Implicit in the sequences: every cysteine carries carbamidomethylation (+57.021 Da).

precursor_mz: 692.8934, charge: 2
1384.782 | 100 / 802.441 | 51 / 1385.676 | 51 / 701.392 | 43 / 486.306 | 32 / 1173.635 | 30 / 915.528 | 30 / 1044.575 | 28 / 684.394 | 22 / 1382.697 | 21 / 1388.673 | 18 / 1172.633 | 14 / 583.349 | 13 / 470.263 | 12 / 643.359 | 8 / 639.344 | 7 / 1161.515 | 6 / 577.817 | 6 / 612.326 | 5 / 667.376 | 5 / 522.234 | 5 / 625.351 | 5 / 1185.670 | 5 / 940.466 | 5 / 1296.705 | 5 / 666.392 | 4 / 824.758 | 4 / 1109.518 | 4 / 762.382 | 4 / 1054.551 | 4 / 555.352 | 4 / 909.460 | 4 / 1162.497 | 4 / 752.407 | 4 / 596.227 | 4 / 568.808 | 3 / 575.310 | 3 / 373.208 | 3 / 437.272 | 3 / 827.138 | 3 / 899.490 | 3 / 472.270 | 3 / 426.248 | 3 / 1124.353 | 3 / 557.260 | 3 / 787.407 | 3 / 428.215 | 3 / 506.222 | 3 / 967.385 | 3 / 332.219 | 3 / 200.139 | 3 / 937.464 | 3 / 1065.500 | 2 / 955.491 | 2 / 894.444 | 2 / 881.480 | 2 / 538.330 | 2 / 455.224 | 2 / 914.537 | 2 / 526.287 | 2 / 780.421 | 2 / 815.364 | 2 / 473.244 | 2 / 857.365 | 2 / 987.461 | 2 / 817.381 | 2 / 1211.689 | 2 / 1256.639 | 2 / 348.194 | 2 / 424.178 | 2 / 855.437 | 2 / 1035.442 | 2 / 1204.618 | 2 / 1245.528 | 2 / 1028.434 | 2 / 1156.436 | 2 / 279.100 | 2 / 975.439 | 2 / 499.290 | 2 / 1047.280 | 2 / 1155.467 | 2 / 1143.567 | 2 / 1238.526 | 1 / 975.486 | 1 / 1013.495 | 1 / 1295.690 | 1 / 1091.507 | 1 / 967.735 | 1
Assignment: VLQEITSQPK[hydroxyisobutyryl]R
Certainty: highly likely
Modifications: hydroxyisobutyrylation on K10 | Elemental formula: C60H105N17O20 | Calculated mass: 1383.7722 Da | Precursor mass error: +0.0 ppm | Share of listed intensity explained: 56% | Backbone bonds with an ion: 7 of 10 | Protein's organism: Mus musculus | Observed mass: 1383.772 Da | Peptide ends: one end was not made by the enzyme | Residues whose order the peaks leave open: S7-Q8, P9-R11
Marked peaks: 470.26: b4+ | 486.31: y3+ | 555.35: a5+ | 577.82: y9-H2O++ | 583.35: b5+ | 643.36: y10++ | 666.39: b6-H2O+ | 667.38: b6-NH3+ | 684.39: b6+ | 701.39: y5+ | 802.44: y6+ | 881.48: b8-H2O+ | 899.49: b8+ | 915.53: y7+ | 1044.58: y8+ | 1172.63: y9+ | 1384.78: precursor+

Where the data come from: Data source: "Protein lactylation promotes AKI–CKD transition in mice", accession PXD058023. Taxon: Mus musculus. The sample: material: kidney. For digestion, trypsin was used. Measurements were performed with timsTOF Pro as the instrument. Multiply charged fragments may be listed at their singly charged m/z, since the data were charge-deconvoluted.